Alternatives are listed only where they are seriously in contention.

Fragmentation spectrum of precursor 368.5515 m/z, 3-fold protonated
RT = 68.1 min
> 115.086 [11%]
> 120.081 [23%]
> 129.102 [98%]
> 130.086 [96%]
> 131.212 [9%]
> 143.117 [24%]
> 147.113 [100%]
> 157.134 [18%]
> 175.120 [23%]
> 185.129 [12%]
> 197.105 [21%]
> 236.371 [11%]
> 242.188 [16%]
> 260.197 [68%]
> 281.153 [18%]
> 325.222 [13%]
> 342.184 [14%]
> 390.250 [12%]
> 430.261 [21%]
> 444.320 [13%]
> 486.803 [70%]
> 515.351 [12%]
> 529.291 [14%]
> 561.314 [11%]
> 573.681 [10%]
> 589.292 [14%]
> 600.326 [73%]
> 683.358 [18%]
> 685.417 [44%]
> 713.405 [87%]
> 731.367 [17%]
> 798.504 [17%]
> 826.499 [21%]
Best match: MGRPFAAILK
Estimated confidence: 99%
PTMs: none
Chemical formula: C51H86N14O11S
Error: +0.5 ppm
Explained intensity: 54%
Backbone bonds with an ion: 6 of 9
Species: Cupriavidus metallidurans
Precursor neutral mass: 1102.633 Da
Stretches of unproven order: G2-F5
Fragment assignments: 147.11 (y1), 260.20 (y2), 444.32 (y4), 515.35 (y5), 486.80 (y9^2), 589.29 (b5), 731.37 (b7), 129.10 (y1-18), 130.09 (y1-17), 242.19 (y2-18), 157.13 (AI-28 internal), 185.13 (AI internal), 120.08 (F immonium)

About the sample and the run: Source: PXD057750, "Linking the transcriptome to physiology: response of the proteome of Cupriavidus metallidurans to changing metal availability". The analysed material came from Cupriavidus metallidurans CH34. Experimental condition: medium: Tris-buffered mineral salt medium with sodium gluconate. Protease used: trypsin. The fragmentation method was HCD, and the measurements were made on Orbitrap Exploris 480.